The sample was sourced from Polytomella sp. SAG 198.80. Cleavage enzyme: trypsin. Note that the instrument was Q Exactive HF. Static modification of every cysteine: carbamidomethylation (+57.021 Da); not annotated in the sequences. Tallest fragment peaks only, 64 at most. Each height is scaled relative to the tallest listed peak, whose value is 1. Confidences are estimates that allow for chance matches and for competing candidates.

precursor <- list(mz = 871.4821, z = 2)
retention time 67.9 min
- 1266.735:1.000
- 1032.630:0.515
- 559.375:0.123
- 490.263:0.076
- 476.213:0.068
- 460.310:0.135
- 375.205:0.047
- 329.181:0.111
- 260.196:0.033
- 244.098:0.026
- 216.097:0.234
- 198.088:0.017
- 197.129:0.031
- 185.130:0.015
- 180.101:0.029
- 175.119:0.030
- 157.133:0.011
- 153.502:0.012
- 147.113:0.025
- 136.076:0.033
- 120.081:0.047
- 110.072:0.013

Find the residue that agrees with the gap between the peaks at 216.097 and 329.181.
The gap amounts to 113.084; the matching residue is leucine or isoleucine (L/I) at residue mass 113.084.

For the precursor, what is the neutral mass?
It comes to 1740.950 Da, via (m/z − 1.00728) × 2.

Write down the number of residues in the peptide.
15 residues in total.

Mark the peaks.
120.081 -> imm F, 136.076 -> imm Y, 147.113 -> y1, 198.088 -> b2-H2O, 216.097 -> b2, 260.196 -> y2, 329.181 -> b3, 460.310 -> y4, 476.213 -> b4, 559.375 -> y5, 1032.630 -> y9, 1266.735 -> y11

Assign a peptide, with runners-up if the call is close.
TNIM[Oxidation]YAVNFLVSLLK
Certainty: 99%

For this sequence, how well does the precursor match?
The m/z calculates to 871.4815, so the error is +0.7 ppm.

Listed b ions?
b2, b3 and b4.

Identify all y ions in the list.
y1, y2, y4, y5, y9 and y11.